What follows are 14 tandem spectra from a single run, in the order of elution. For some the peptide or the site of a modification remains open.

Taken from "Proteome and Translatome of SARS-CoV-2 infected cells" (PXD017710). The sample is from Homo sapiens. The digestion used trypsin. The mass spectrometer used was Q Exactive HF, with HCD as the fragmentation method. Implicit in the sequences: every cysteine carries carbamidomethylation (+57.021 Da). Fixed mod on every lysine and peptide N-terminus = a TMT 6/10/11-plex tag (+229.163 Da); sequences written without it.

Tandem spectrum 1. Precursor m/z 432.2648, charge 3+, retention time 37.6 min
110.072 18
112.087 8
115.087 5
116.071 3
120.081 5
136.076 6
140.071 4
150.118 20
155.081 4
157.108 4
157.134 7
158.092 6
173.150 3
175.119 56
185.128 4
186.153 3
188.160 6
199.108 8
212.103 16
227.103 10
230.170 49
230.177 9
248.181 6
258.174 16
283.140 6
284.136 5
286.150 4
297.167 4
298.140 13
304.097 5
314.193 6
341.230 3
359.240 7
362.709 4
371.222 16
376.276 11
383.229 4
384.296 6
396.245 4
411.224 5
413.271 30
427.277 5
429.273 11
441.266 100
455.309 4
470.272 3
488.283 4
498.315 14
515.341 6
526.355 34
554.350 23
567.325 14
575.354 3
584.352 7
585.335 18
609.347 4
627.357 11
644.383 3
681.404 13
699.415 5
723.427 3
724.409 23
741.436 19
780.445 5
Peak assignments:
y1 +R 175.12
y4 +AIR 515.34
y4++ 258.17
y5 +E 644.38
y6 +P 741.44
y6++ 371.22
b2 +PN 441.27
b3 +I 554.35
b5 +PE 780.45
y1-H2O 157.11
y1-NH3 158.09
y2-NH3 314.19
y3-NH3 427.28
y4-NH3 498.32
y5-NH3 627.36
y6-H2O 723.43
y6-NH3 724.41
y6-NH3++ 362.71
a2 413.27
a3 526.36
int AI-CO 157.13
int AI 185.13
int PE-CO 199.11
int PE 227.10
int PEA 298.14
int AIR 341.23
int IPEA 411.22
int EAIR 470.27
int PEAIR 567.33
imm(R-NH3) 112.09
cleaved tag 230.17
Assignment: PNIPEAIRR, 0.99
Modifications: only the fixed ones; Calculated monoisotopic mass: 1293.7720 Da; Measured neutral mass: 1293.773 Da

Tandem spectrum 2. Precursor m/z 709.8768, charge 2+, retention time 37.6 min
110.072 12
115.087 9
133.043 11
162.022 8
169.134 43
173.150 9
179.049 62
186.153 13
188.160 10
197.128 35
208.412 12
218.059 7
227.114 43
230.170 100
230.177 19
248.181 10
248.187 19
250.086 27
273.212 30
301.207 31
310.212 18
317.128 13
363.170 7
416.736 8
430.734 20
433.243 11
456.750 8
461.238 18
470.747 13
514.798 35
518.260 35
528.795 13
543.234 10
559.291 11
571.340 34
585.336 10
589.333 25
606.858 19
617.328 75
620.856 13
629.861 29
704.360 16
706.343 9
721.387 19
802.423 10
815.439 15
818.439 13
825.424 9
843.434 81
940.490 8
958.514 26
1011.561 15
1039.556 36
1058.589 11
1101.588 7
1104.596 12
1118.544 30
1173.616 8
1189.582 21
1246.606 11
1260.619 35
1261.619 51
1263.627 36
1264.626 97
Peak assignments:
y1 +C 179.05
y2 +A 250.09
y3 +I 363.17
y5 +PV 559.29
y7 +SR 802.42
y9 +GV 958.51
y10 +C 1118.54
b1 +A 301.21
b2 +C 461.24
b3 +G 518.26
b4 +V 617.33
b5 +S 704.36
b6++ +R 430.73
b8++ +PV 528.80
b9++ +I 585.34
b10++ +A 620.86
b6-NH3 843.43
b7-NH3 940.49
b7-NH3++ 470.75
b8-NH3 1039.56
a1 273.21
a2 433.24
a4 589.33
int PVI 310.21
int CGV 317.13
imm(C(cam)) 133.04
cleaved tag 230.17
Assignment: ACGVSRPVIAC, 0.99
Modifications: only the fixed ones; Calculated monoisotopic mass: 1417.7373 Da; Measured neutral mass: 1417.739 Da

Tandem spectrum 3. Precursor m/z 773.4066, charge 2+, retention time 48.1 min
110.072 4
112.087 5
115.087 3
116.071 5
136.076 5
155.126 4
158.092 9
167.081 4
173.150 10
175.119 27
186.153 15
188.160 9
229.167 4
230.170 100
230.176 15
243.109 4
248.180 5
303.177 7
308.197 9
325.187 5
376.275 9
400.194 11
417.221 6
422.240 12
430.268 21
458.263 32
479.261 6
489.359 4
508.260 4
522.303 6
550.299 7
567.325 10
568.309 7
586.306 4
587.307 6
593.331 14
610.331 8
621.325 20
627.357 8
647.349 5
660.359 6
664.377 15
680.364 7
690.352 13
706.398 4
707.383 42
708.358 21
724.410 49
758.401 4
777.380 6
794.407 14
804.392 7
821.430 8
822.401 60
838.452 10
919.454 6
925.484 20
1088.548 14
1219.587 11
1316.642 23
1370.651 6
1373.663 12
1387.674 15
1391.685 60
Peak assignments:
y1 +R 175.12
y3 +GA 303.18
y4 +N 417.22
y6 +PL 627.36
y7 +P 724.41
y8 +N 838.45
y9 +S 925.48
y10 +Y 1088.55
y11 +M 1219.59
b2 +PM 458.26
b3 +Y 621.33
b4 +S 708.36
b5 +N 822.40
b6 +P 919.45
y1-NH3 158.09
y4-NH3 400.19
y6-NH3 610.33
y7-NH3 707.38
y8-NH3 821.43
b4-H2O 690.35
b5-H2O 804.39
a2 430.27
a3 593.33
a4 680.36
a5 794.41
int NGA 243.11
int PPL 308.20
int PLN 325.19
int NPPL 422.24
int PPLNG 479.26
int PPLNGA 550.30
imm(R-NH3) 112.09
imm(Y) 136.08
cleaved tag 230.17
Assignment: PMYSNPPLNGAR, 0.99
Modifications: only the fixed ones; Calculated monoisotopic mass: 1544.7972 Da; Measured neutral mass: 1544.799 Da

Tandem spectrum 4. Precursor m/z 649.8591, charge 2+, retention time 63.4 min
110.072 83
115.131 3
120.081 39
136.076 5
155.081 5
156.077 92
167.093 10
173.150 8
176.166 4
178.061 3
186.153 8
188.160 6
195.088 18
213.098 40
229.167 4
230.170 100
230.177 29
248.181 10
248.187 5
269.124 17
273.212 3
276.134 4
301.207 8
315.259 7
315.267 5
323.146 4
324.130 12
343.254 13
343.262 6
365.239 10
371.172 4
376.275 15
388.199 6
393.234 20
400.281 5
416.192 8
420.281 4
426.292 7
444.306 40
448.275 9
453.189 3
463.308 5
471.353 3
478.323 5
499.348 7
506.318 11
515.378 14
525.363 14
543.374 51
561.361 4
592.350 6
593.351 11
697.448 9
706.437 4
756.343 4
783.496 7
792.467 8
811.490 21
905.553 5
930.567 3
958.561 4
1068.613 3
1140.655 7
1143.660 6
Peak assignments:
y1 +H 156.08
y2 +G 213.10
y7 756.34
b1 +I 343.25
b2 +T 444.31
b3 +V 543.37
b5 +PG 697.45
b6 +N 811.49
b7 +F 958.56
y2-H2O 195.09
y3-H2O 323.15
y3-NH3 324.13
b2-H2O 426.29
b3-H2O 525.36
b8-H2O 1068.61
a1 315.26
a3 515.38
a6 783.50
a7 930.57
int PG 155.08
int PGN 269.12
int FQ 276.13
int PGNF 416.19
imm(H) 110.07
imm(F) 120.08
cleaved tag 230.17
Assignment: ITVPGNFQGH, 0.99
Modifications: only the fixed ones; Calculated monoisotopic mass: 1297.6982 Da; Measured neutral mass: 1297.704 Da

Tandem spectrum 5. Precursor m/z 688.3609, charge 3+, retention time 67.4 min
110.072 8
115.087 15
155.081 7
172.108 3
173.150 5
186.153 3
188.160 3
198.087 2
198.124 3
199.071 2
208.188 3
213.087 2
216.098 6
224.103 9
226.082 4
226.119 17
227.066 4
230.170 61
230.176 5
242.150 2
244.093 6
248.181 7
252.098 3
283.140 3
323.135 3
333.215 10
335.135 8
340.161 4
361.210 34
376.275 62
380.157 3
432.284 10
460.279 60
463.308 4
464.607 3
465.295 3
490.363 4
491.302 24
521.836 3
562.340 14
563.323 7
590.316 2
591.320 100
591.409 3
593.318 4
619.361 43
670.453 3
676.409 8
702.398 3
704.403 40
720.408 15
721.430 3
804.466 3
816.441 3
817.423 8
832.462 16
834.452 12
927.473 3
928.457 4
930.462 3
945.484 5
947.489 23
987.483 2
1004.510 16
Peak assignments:
y1 +K 376.28
y2 +D 491.30
y3 +A 562.34
y4 +G 619.36
y5 +T 720.41
y6 +N 834.45
b1 +M 361.21
b2 +V 460.28
b3 +M 591.32
b4 +I 704.40
b5 +Q 832.46
b6 +D 947.49
b7 +G 1004.51
y5-H2O 702.40
y6-H2O 816.44
y6-NH3 817.42
y7-NH3 945.48
b6-NH3 930.46
b7-NH3 987.48
a1 333.22
a2 432.28
a3 563.32
a4 676.41
a5 804.47
int GP 155.08
int NT-H2O 198.09
int PQ-CO 198.12
int NT 216.10
int PQ 226.12
int IQ 242.15
int QD 244.09
int GPQ 283.14
int PQN 340.16
cleaved tag 230.17
Assignment: MVMIQDGPQNTGADK, 0.99
Modifications: only the fixed ones; Calculated monoisotopic mass: 2062.0593 Da; Measured neutral mass: 2062.061 Da

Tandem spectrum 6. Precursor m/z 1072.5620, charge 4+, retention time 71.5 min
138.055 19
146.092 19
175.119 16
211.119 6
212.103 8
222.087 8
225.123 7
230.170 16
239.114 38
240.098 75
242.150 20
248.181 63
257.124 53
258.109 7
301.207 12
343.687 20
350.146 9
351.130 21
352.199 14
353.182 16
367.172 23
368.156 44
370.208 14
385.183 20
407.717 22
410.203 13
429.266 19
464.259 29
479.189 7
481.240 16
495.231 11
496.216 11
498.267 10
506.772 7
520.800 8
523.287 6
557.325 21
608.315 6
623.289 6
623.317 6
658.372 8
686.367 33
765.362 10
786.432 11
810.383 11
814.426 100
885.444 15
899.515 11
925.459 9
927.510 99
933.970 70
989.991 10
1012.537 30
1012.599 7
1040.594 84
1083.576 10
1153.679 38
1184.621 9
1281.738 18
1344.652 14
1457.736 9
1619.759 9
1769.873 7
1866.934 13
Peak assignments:
y1 +R 175.12
b1 +A 301.21
b2 +Q 429.27
b3 +Q 557.33
b4 +E 686.37
b5 +Q 814.43
b6 +L 927.51
b7 +L 1040.59
b8 +L 1153.68
b9 +Q 1281.74
y7-H2O 765.36
y15-H2O 1619.76
y15-H2O++ 810.38
a4 658.37
a5 786.43
a6 899.52
a7 1012.60
int QLQ 370.21
int QQQ 385.18
int QPPS 410.20
int QLQQ 498.27
int PPSQL 523.29
cleaved tag 230.17
Assignment: AQQEQLLLQKQLQQQQQ(deam)QPPSQLCTAPASSHER picked at isotope +1, 0.15; alternatively AQQEQLLLQKQLQ(deam)QQQQQPPSQLCTAPASSHER picked at isotope +1, 0.10; alternatively AQQEQLLLQKQLQQQQ(deam)QQPPSQLCTAPASSHER picked at isotope +1, 0.10; alternatively AQQEQLLLQKQLQQQ(deam)QQQPPSQLCTAPASSHER picked at isotope +1, 0.10; alternatively something unlisted, 0.55
Measured neutral mass: 4286.219 Da (M+1 peak)

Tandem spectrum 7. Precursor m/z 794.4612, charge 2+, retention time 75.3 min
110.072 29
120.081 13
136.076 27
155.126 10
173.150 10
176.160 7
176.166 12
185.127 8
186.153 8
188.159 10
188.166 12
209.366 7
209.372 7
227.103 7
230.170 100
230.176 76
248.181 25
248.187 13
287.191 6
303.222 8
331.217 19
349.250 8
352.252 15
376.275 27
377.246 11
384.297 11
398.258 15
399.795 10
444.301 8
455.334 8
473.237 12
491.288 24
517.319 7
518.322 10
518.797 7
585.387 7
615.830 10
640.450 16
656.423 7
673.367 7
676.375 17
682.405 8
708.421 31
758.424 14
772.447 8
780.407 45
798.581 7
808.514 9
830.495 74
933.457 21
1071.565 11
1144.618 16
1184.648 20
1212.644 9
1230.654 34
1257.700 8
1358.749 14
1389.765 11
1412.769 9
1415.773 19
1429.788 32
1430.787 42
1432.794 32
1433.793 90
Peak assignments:
y1 +K 376.28
y5 808.51
y8 +AQD(na) 1144.62
y9 +I 1257.70
b1 +T 331.22
b2 +I 444.30
b5 +AQD(na) 780.41
b9 1212.64
a1 303.22
a9 1184.65
imm(Y) 136.08
cleaved tag 230.17
Assignment: TIAQDYGVLK + a sodium ion in place of a proton (+21.982 Da) (site open), 0.40; alternatively something unlisted, 0.60
Measured neutral mass: 1586.908 Da

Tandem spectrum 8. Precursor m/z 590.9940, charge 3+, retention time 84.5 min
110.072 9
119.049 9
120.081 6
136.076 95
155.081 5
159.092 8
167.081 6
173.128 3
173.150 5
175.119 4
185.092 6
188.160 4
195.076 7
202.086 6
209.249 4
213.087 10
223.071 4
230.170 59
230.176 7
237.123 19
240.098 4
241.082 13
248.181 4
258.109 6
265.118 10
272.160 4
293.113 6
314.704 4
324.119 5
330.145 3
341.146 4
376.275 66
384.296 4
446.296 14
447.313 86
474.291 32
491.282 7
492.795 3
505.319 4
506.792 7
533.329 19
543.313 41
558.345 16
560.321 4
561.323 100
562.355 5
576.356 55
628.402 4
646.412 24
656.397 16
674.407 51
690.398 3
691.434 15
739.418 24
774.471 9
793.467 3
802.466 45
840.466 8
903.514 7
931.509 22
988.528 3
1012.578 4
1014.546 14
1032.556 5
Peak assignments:
y1 +K 376.28
y2 +A 447.31
y3 +E 576.36
y4 +Y 739.42
y5 +T 840.47
b2 +PF 474.29
b3 +S 561.32
b4 +L 674.41
b5 +Q 802.47
b6 +E 931.51
b7 +T 1032.56
y3-H2O 558.35
b3-H2O 543.31
b4-H2O 656.40
b7-H2O 1014.55
a2 446.30
a3 533.33
a4 646.41
a5 774.47
a6 903.51
int TY-CO 237.12
int QE-H2O 240.10
int QE 258.11
int TY 265.12
int YE 293.11
imm(F) 120.08
imm(Y) 136.08
cleaved tag 230.17
Assignment: PFSLQETYEAK, 0.99
Modifications: only the fixed ones; Calculated monoisotopic mass: 1769.9605 Da; Measured neutral mass: 1769.960 Da

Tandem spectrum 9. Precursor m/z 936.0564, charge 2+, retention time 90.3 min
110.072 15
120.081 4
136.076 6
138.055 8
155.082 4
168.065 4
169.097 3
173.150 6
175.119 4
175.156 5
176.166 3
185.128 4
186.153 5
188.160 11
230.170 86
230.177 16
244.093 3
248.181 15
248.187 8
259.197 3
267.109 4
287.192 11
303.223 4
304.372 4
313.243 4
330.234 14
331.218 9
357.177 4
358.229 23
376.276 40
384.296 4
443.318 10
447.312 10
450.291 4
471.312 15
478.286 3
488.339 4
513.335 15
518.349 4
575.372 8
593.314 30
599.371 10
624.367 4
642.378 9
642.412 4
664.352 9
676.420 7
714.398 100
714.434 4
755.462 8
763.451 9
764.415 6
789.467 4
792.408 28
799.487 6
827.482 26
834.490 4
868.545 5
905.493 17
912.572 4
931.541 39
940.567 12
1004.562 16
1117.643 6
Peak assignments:
y1 +K 376.28
y2 +A 447.31
y3 +A 518.35
y4 +G 575.37
y5 +T 676.42
y6 +S 763.45
y7 +A 834.49
y8 +P 931.54
b1 +G 287.19
b2 +A 358.23
b3 +L 471.31
b4 +Q 599.37
b5 +N(deam) 714.40
b6 +I 827.48
b7 +I 940.57
a1 259.20
a2 330.23
a3 443.32
a6 799.49
a7 912.57
int PA 169.10
int AL 185.13
int QN(deam) 244.09
int LQN(deam) 357.18
cleaved tag 230.17
Assignment: GALQN(deam)IIPASTGAAK, 0.98
Modifications: deamidation on N5; Calculated monoisotopic mass: 1870.0930 Da; Measured neutral mass: 1870.098 Da

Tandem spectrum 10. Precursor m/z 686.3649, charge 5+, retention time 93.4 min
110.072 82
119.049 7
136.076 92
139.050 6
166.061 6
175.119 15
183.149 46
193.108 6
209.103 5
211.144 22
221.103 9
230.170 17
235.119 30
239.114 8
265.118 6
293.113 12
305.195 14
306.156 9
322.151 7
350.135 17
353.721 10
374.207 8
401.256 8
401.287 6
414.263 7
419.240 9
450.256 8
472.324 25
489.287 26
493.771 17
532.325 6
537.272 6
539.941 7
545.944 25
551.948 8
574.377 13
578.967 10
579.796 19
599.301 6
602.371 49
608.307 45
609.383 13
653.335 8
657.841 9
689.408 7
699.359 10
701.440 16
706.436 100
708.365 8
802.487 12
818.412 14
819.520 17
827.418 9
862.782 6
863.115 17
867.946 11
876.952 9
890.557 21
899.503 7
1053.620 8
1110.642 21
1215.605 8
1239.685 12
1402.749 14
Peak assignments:
y1 +R 175.12
y3 +IL 401.29
y4 +A 472.32
y5 +H 609.38
y5++ 305.20
y6 +P 706.44
y6++ 353.72
y7 +L 819.52
y8 +A 890.56
y9 +Y 1053.62
y10 +G 1110.64
y11 +E 1239.69
y12 +Y 1402.75
b3 +TTG 489.29
b4 +I 602.37
b5 +V 701.44
y6-NH3 689.41
y7-NH3 802.49
a4 574.38
int PI-CO 183.15
int HA 209.10
int PI 211.14
int TH-H2O 221.10
int PH 235.12
int TH 239.11
int YE-CO 265.12
int YE 293.11
int PHA 306.16
int YEG 350.14
int PIY 374.21
int ALPH 419.24
int PHAIL 532.33
imm(H) 110.07
imm(Y) 136.08
cleaved tag 230.17
Assignment: TTGIVMDSGDGVTHIVPIYEGYALPHAILR picked at isotope +3, 0.90
Modifications: only the fixed ones; Calculated monoisotopic mass: 3423.8064 Da; Measured neutral mass: 3426.788 Da (M+3 peak)

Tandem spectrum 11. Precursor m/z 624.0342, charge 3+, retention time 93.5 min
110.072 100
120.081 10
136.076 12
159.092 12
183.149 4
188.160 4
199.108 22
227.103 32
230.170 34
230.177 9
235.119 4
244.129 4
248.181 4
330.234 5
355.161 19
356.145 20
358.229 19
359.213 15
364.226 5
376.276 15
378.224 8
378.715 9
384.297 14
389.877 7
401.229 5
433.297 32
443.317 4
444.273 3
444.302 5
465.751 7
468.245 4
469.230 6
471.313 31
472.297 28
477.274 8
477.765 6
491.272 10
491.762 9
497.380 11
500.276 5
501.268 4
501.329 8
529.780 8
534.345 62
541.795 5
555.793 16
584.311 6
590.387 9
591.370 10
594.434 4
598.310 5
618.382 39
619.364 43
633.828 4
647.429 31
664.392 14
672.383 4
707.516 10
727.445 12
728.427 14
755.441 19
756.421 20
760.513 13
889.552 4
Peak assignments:
y1 +K 376.28
y2 +G 433.30
y3 +T 534.35
y4 +I 647.43
y5 +L 760.51
y6 +Q(deam) 889.55
b1 +Q 358.23
b2 +L 471.31
b3 +F 618.38
b4 +H 755.44
b4++ 378.22
b6++ +PE 491.27
b7++ +Q(deam) 555.79
a1 330.23
a2 443.32
a3 590.39
a4 727.45
int PE-CO 199.11
int PE 227.10
int HP 235.12
int PEQ(deam) 356.15
int PEQ(deam)L 469.23
imm(H) 110.07
imm(F) 120.08
cleaved tag 230.17
Assignment: QLFHPEQ(deam)LITGK, 0.85; alternatively Q(deam)LFHPEQLITGK, 0.10
The site of the modification is ambiguous.
Modifications: deamidation on Q7; Calculated monoisotopic mass: 1869.0766 Da; Measured neutral mass: 1869.081 Da

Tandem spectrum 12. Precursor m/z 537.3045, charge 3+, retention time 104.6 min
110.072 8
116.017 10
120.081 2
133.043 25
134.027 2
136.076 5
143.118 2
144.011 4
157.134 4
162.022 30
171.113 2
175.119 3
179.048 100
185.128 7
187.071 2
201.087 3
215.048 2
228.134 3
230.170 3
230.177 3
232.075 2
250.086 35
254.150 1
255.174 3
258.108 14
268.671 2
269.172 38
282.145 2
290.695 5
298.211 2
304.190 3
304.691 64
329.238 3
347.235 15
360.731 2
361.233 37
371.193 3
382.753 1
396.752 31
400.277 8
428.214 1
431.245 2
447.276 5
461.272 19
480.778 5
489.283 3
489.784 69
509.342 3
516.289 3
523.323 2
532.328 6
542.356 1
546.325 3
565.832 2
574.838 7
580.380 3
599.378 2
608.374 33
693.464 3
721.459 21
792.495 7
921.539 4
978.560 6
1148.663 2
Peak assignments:
y1 +C 179.05
y2 +A 250.09
b1 +V 329.24
b2 +A 400.28
b3++ +H 269.17
b4 +A 608.37
b4++ 304.69
b5 +L 721.46
b5++ 361.23
b6 +A 792.50
b6++ 396.75
b7 +E 921.54
b7++ 461.27
b8 +G 978.56
b8++ 489.78
b9++ +L 546.33
b10 +G 1148.66
b10++ 574.84
y2-H2O 232.08
b8-H2O++ 480.78
b10-H2O++ 565.83
a3 509.34
a4 580.38
a5 693.46
int GL-CO 143.12
int AL-CO 157.13
int GL 171.11
int AL 185.13
int EG 187.07
int AE 201.09
int GLG 228.13
int AEG 258.11
int LAEG 371.19
imm(H) 110.07
imm(C(cam)) 133.04
cleaved tag 230.17
Assignment: VAHALAEGLGVIAC, 0.99
Modifications: only the fixed ones; Calculated monoisotopic mass: 1608.8861 Da; Measured neutral mass: 1608.892 Da

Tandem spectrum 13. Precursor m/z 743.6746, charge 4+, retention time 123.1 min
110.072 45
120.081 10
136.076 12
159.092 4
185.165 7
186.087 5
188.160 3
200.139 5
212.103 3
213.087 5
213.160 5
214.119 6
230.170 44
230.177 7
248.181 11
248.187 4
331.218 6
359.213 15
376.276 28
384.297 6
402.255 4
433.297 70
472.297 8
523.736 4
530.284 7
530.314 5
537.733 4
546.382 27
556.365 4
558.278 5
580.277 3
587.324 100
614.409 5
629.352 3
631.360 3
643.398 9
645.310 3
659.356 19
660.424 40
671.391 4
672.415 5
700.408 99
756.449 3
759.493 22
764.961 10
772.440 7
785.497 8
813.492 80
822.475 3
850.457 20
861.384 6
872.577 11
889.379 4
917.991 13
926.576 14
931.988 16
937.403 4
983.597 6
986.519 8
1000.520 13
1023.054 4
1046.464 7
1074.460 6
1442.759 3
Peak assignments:
y1 +K 376.28
y2 +G 433.30
y3 +L 546.38
y4 +N 660.42
y5 +V 759.49
y6 +L 872.58
y11++ 764.96
y12++ +D 822.48
y16++ 1023.05
b1 +E 359.21
b2 +I 472.30
b3 +D 587.32
b4 +L 700.41
b5 +L 813.49
b6 +L 926.58
b7 +G 983.60
b11 1442.76
b13++ +TR 850.46
b14++ +Y 931.99
b15++ +H 1000.52
y4-NH3 643.40
y11-NH3++ 756.45
a1 331.22
a4 672.42
a5 785.50
int VL-CO 185.17
int GQ 186.09
int VL 213.16
int VN 214.12
int TRYH 558.28
imm(H) 110.07
imm(Y) 136.08
cleaved tag 230.17
Assignment: EIDLLLGQTDDTRYHVLVNLGK picked at isotope +1, 0.99
Modifications: only the fixed ones; Calculated monoisotopic mass: 2969.6592 Da; Measured neutral mass: 2970.669 Da (M+1 peak)

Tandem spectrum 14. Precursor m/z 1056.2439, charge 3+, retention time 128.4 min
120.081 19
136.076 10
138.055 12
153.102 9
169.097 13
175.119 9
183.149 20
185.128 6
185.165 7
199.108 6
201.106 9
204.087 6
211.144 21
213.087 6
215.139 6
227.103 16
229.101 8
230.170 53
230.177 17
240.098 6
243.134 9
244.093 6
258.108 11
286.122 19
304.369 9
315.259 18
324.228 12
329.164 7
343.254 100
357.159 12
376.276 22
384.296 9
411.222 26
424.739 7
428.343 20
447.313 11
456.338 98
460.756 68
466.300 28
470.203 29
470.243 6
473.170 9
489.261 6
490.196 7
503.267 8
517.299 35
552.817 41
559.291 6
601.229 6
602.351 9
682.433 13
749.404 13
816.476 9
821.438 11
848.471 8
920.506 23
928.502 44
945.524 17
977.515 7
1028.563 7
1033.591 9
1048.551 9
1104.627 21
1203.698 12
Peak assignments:
y6 559.29
b2 +HV 466.30
b5 +PEE 821.44
b5++ 411.22
b6 +V 920.51
b6++ 460.76
b7 +L 1033.59
b7++ 517.30
b8 +A 1104.63
b8++ 552.82
b9 +V 1203.70
b9++ 602.35
y2-H2O 185.13
int PMG 286.12
int PII 324.23
int PMGA 357.16
int PAWD 470.20
int PMGAL 470.24
cleaved tag 230.17
Assignment: HVPEEVLAVLEQEPIILPAWDPMGALA, 0.90
Modifications: only the fixed ones; Calculated monoisotopic mass: 3165.6987 Da; Measured neutral mass: 3165.710 Da